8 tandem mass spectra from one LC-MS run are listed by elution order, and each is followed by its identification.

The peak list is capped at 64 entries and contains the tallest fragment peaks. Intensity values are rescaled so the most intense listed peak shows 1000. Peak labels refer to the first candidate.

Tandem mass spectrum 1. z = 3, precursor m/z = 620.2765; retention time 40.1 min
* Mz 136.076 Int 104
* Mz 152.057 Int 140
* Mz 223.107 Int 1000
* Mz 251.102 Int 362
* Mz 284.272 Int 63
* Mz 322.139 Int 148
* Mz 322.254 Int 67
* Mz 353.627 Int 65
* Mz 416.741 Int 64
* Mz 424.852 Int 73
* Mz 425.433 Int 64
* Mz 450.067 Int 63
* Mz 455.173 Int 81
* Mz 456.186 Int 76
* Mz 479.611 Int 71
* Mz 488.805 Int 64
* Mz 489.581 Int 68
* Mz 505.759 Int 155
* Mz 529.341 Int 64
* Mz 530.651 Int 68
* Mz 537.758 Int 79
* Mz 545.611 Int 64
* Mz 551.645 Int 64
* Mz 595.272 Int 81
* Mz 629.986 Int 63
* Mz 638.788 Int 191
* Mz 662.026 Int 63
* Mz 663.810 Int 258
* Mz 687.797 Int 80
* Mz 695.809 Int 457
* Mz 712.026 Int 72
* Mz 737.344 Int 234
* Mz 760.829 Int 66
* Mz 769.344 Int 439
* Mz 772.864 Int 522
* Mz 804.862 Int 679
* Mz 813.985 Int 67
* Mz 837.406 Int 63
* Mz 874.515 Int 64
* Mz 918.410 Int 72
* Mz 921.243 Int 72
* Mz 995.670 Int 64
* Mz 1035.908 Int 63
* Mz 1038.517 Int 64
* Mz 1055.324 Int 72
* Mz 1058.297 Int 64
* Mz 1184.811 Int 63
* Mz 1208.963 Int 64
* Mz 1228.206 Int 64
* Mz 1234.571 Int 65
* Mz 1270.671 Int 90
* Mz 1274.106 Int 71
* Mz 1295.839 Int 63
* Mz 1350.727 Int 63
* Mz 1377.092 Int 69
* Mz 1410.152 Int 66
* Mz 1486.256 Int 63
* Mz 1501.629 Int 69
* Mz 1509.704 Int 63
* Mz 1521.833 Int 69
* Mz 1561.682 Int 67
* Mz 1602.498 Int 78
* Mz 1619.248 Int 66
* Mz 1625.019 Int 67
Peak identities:
ion	m/z
y9	918.410
y10^2	537.758
y11^2	595.272
y12^2	638.788
y13^2	695.809
y14^2	769.344
y15^2	804.862
b2	251.102
b3	322.139
y10-CH4SO^2	505.759
y13-CH4SO^2	663.810
y14-CH4SO^2	737.344
y14-NH3^2	760.829
y15-CH4SO^2	772.864
a2	223.107
Imm-Y	136.076
Peptide: SYAFNSDRPGAGGEM(+15.99)QR
ID confidence: strong, 90%
Other contenders: none

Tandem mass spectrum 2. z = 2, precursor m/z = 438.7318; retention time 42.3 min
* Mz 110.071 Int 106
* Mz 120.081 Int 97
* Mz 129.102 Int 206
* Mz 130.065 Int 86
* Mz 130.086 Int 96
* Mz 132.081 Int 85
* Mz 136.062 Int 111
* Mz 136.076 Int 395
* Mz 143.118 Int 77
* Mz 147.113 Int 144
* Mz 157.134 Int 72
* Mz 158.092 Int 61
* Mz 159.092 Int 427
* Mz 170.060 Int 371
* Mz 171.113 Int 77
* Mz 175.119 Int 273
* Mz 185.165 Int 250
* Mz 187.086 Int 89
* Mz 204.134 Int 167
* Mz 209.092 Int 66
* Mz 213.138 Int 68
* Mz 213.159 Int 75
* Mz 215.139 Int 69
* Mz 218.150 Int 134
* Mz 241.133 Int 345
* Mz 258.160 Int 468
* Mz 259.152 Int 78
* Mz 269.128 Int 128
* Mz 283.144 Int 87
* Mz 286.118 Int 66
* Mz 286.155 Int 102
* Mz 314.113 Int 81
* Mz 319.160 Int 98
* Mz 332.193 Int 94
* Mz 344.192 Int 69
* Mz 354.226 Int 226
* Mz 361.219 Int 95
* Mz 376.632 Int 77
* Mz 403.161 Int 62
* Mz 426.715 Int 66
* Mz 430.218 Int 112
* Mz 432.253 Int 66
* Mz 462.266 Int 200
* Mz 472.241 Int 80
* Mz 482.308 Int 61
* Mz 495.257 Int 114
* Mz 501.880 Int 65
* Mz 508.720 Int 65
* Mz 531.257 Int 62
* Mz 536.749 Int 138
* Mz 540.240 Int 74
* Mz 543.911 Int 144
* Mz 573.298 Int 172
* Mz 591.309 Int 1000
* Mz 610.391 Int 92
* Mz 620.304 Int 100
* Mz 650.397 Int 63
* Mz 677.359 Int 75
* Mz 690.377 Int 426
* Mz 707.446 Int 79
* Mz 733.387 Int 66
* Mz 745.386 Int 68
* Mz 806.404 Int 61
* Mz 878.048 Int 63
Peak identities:
ion	m/z
y1	175.119
y3	361.219
y4	462.266
y5	591.309
y6	690.377
b2	286.155
y1-NH3	158.092
y3-NH3	344.192
y5-H2O	573.298
a2	258.160
precursor-NH3^2	430.218
Imm-W	159.092
Peptide: WVETSVR
ID confidence: very strong, 99%
Other contenders: none

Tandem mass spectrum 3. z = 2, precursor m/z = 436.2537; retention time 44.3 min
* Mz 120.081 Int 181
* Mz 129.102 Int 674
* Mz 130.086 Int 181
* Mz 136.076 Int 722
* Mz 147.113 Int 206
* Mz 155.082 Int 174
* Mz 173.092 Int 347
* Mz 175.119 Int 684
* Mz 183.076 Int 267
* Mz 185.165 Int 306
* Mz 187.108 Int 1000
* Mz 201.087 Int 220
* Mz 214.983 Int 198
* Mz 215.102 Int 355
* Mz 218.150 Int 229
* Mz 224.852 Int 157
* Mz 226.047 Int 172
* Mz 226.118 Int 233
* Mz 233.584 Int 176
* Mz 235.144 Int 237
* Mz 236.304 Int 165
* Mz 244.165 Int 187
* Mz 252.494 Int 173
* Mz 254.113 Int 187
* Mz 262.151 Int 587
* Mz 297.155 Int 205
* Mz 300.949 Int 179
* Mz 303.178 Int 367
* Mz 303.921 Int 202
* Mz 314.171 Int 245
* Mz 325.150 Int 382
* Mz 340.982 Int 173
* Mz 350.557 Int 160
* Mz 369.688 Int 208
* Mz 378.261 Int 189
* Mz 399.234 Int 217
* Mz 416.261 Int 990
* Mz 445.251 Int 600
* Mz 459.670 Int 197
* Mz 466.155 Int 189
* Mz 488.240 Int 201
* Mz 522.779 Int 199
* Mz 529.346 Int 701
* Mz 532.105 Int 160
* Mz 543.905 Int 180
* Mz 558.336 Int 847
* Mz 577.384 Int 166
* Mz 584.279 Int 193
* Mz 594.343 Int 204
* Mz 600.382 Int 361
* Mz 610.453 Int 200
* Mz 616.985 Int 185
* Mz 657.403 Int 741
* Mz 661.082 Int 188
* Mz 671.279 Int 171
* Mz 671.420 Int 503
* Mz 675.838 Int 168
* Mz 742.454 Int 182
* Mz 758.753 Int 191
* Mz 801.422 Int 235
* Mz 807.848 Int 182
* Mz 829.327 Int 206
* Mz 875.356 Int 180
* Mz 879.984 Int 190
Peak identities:
ion	m/z
y1	175.119
y2	303.178
y3	416.261
y5	558.336
y6	671.420
y7	742.454
b2	201.087
b3	314.171
y3-NH3	399.234
b2-H2O	183.076
a2	173.092
Peptide: EALAALQR
ID confidence: very strong, 98%
Other contenders: none

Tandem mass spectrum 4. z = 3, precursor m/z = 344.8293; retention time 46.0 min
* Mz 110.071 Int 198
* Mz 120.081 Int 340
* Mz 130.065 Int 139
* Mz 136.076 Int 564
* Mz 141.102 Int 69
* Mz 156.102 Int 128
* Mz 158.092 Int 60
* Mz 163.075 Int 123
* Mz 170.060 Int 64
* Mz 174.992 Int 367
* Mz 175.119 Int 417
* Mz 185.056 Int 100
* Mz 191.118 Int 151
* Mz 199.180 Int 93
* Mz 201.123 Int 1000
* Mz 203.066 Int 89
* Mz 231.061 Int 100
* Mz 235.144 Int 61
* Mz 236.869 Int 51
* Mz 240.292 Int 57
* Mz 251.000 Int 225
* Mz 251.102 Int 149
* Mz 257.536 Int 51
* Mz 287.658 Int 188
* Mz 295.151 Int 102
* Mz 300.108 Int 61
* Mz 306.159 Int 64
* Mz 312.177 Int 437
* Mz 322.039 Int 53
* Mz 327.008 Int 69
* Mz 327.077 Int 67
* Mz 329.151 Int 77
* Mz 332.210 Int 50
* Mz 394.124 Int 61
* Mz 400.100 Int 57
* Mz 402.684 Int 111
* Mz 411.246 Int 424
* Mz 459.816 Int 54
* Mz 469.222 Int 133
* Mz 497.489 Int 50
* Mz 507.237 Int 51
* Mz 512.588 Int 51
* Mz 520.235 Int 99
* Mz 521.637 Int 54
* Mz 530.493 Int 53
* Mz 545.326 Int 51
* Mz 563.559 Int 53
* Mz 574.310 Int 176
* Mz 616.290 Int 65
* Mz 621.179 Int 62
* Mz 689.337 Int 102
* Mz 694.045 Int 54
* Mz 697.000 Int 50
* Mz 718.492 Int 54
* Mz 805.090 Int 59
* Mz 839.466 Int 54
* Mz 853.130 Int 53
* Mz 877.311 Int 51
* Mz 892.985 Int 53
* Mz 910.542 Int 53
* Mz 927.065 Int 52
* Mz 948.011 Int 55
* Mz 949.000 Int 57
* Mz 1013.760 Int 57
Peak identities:
ion	m/z
y1	175.119
y2	312.177
y3	411.246
y4	574.310
y4^2	287.658
y5	689.337
y6^2	402.684
y1-NH3	158.092
y2-NH3	295.151
a2	201.123
DD-CO internal	203.066
DD internal	231.061
DDY internal	394.124
Imm-H	110.071
Imm-Y	136.076
Peptide: DIDDYVHR
ID confidence: very strong, 99%
Other contenders: none

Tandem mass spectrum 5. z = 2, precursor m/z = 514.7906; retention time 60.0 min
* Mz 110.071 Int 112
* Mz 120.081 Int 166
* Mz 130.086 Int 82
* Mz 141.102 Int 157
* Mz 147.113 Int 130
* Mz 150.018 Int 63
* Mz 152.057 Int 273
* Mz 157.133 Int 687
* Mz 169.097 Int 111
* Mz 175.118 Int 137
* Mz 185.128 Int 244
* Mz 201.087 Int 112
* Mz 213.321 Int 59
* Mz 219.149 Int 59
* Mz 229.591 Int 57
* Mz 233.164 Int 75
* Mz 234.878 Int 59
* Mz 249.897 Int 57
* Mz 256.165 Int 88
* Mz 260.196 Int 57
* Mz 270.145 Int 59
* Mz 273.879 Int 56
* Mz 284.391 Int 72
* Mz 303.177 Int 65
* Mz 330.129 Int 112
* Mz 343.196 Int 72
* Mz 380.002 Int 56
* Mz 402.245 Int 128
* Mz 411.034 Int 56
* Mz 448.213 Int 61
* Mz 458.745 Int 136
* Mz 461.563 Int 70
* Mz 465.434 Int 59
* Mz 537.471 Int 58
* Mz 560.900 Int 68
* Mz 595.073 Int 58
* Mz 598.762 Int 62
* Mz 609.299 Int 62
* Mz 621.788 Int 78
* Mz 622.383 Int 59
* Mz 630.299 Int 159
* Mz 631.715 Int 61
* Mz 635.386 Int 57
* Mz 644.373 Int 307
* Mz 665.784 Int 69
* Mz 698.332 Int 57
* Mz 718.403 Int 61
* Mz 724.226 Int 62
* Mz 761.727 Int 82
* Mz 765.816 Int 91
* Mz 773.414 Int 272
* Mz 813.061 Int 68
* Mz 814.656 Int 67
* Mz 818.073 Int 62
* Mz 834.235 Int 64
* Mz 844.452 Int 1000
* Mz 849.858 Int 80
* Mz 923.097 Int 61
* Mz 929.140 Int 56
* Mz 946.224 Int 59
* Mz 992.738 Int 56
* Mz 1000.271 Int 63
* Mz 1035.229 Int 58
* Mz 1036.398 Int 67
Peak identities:
ion	m/z
y1	175.118
y2	303.177
y3	402.245
y5	644.373
y6	773.414
y7	844.452
b2	185.128
b3	256.165
a2	157.133
AE internal	201.087
AEE internal	330.129
Peptide: ALAEELVQR
ID confidence: very strong, 99%
Other contenders: none

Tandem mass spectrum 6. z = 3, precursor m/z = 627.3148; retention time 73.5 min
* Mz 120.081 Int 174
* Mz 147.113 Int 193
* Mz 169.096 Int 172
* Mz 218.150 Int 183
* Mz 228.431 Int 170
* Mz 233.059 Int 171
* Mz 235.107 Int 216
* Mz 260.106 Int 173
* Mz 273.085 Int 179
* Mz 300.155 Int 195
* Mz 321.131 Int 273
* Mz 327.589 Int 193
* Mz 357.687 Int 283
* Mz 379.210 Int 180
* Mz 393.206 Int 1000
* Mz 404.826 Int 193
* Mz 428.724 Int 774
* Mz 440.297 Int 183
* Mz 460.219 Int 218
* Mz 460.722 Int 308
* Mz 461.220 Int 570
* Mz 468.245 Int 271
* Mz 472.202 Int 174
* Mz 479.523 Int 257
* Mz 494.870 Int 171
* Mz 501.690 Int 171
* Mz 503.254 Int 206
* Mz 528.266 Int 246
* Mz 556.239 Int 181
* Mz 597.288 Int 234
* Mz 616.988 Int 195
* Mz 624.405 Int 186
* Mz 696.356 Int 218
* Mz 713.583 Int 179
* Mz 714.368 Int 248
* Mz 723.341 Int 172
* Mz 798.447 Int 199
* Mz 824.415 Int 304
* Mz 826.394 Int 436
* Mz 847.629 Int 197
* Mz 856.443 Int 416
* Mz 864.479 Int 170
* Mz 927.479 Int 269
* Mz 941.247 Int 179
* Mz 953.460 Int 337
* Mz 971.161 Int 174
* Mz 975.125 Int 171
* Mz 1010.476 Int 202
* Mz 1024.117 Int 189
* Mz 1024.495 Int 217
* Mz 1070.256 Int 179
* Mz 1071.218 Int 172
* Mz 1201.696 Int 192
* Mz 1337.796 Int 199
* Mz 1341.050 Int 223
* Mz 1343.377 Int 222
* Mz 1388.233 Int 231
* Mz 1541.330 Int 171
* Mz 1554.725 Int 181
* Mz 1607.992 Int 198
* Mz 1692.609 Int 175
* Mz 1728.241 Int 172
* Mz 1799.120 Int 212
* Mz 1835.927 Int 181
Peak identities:
ion	m/z
y1	147.113
y2	218.150
y4	468.245
y5	597.288
y6	696.356
y7	824.415
y8	953.460
y9	1024.495
b7	714.368
b7^2	357.687
b8^2	393.206
b9	856.443
b9^2	428.724
b10	927.479
b5-H2O	528.266
Peptide: HHGLTPAAAAEQVESYAK
ID confidence: very strong, 99%
Other contenders: none

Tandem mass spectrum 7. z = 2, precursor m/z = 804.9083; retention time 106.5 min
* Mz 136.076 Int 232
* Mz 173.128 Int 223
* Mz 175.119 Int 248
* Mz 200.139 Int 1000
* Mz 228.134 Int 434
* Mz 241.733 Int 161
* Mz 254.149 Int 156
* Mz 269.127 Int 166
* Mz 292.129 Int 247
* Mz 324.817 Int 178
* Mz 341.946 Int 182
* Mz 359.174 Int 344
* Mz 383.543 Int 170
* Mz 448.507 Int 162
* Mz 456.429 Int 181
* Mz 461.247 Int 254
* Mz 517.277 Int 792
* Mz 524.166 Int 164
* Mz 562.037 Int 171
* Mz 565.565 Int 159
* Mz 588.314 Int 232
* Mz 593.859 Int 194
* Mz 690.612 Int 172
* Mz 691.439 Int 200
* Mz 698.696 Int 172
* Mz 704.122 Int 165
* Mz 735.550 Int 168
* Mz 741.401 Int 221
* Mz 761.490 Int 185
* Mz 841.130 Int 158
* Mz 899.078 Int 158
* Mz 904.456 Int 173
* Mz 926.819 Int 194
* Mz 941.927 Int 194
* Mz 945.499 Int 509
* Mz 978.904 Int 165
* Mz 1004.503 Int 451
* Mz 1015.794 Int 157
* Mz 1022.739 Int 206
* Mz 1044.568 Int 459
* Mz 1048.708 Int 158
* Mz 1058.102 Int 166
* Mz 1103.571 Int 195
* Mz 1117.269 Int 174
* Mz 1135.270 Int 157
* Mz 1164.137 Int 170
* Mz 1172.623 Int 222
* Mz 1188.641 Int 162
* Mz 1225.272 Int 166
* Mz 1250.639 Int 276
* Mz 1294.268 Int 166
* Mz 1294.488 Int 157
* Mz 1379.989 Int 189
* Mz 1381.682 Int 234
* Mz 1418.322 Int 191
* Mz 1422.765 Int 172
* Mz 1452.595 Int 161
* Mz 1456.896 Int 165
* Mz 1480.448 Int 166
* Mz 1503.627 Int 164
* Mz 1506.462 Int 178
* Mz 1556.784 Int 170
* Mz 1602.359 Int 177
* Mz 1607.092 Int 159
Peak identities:
ion	m/z
y4	517.277
y5	588.314
y9	1004.503
y10	1103.571
y11	1250.639
y12	1381.682
b2	228.134
b3	359.174
a2	200.139
Peptide: NIMFVTSEVAPWSK
ID confidence: strong, 90%
Other contenders: none
Likely also present: ASIYQVEELIQASR (2+, m/z 803.92): y1 175.119, y4 461.247, y8 945.499, y9 1044.568, y10 1172.623

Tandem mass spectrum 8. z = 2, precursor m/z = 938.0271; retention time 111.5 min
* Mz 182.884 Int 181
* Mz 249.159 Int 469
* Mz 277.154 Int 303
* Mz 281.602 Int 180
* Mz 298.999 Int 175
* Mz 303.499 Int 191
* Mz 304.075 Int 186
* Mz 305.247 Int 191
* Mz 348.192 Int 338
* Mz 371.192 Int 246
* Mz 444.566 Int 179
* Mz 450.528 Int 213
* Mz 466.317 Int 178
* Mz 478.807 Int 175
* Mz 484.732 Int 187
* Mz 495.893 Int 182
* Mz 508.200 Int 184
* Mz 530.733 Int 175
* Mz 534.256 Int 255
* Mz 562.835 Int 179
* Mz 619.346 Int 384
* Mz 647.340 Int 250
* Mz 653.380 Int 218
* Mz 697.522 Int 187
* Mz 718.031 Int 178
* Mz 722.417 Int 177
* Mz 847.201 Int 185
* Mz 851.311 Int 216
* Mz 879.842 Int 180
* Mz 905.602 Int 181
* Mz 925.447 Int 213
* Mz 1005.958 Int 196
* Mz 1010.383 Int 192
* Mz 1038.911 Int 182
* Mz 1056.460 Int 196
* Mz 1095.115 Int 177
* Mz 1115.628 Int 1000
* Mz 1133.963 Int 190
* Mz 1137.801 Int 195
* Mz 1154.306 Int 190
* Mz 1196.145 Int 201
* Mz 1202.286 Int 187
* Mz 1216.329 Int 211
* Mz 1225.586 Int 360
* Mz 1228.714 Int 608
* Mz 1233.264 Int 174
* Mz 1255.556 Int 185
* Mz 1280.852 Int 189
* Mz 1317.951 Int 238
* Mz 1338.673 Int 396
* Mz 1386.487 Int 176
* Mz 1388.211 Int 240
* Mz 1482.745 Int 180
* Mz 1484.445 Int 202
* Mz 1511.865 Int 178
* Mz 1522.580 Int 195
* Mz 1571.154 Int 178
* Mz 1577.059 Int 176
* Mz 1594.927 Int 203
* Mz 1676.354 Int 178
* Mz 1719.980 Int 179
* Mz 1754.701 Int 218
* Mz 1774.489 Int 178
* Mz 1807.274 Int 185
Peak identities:
ion	m/z
y10	1115.628
y11	1228.714
b2	277.154
b3	348.192
b5	534.256
b6	647.340
a2	249.159
a6	619.346
LAEG internal	371.192
Peptide: YLAEGILPTTNEISILK
ID confidence: strong, 90%
Other contenders: none

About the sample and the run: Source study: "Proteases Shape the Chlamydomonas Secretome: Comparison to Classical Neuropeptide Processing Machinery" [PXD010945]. Sample species: Chlamydomonas reinhardtii. Experimental condition: material: soluble secretome of mating gametes; extract: SDS-PAGE gel slice, tryptic digest. The proteins had been digested by trypsin. The measurements were made on Orbitrap Fusion.